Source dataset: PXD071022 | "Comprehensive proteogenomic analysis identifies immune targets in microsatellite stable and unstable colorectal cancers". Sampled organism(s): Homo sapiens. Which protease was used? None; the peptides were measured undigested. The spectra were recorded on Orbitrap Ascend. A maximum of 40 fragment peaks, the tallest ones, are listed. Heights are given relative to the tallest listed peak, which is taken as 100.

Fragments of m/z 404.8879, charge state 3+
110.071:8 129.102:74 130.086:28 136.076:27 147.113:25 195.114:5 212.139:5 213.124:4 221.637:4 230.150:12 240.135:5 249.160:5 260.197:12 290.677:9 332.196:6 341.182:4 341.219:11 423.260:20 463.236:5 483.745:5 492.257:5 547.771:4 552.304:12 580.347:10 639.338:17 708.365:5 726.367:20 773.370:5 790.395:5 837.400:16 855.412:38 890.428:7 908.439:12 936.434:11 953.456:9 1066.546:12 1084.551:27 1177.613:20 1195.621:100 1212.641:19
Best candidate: KTKESSEYLK [99%]
Monoisotopic mass: 1211.6398 Da | Mass error: +1.7 ppm | Matched intensity: 67% | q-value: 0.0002 | Protein: Clustered mitochondria protein homolog (CLUH, O75153) | Protein positions: 1186-1195 | Taxon: Homo sapiens | Precursor neutral mass: 1211.642 Da | Order not shown by the fragments: none
Marked peaks:
  129.102 y1-H2O
  130.086 y1-NH3
  136.076 imm(Y)
  147.113 y1
  212.139 b2-H2O
  213.124 b2-NH3
  230.150 b2
  260.197 y2
  341.219 b3-NH3
  423.260 y3
  483.745 y8-NH3++
  492.257 y8++
  552.304 y4
  639.338 y5
  726.367 y6
  773.370 b7-NH3
  790.395 b7
  837.400 y7-H2O
  855.412 y7
  936.434 b8-NH3
  953.456 b8
  1066.546 b9
  1084.551 y9
  1212.641 precursor